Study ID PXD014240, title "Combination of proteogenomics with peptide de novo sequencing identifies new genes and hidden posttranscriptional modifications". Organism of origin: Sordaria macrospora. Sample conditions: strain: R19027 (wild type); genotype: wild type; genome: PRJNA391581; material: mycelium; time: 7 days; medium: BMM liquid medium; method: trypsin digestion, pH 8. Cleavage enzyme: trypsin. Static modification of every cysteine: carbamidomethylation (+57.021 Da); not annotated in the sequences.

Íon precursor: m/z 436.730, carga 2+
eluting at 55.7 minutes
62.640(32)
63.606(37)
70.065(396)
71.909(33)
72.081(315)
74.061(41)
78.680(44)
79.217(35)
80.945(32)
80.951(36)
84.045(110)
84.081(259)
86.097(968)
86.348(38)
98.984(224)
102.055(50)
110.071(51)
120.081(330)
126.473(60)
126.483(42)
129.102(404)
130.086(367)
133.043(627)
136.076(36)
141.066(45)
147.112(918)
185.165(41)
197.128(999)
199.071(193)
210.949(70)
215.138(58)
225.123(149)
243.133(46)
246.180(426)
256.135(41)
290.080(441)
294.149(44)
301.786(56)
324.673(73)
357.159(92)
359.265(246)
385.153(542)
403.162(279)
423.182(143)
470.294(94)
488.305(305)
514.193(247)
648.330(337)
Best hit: (pyro)-QLCEIVK, probability 99%
Backbone bonds with an ion: 5 of 6
From protein: Serine/threonine-protein phosphatase (SMACR_08534, A0A8S8ZI02)
Protein positions: 38-44
Measured neutral mass: 871.445 Da
Order not shown by the fragments: Q1-L2
Assignments: 72.08 immonium V | 84.05 a1 | 84.08 immonium K-NH3 | 86.10 immonium L/I | 102.06 immonium E | 129.10 y1-H2O | 130.09 y1-NH3 | 133.04 immonium C(cam) | 147.11 y1 | 197.13 a2 | 215.14 int(EI-CO) | 225.12 b2 | 243.13 int(EI) | 246.18 y2 | 290.08 int(CE) | 324.67 y5 2+ | 357.16 a3 | 359.27 y3 | 385.15 b3 | 403.16 int(LCE) | 470.29 y4-H2O | 488.31 y4 | 514.19 b4 | 648.33 y5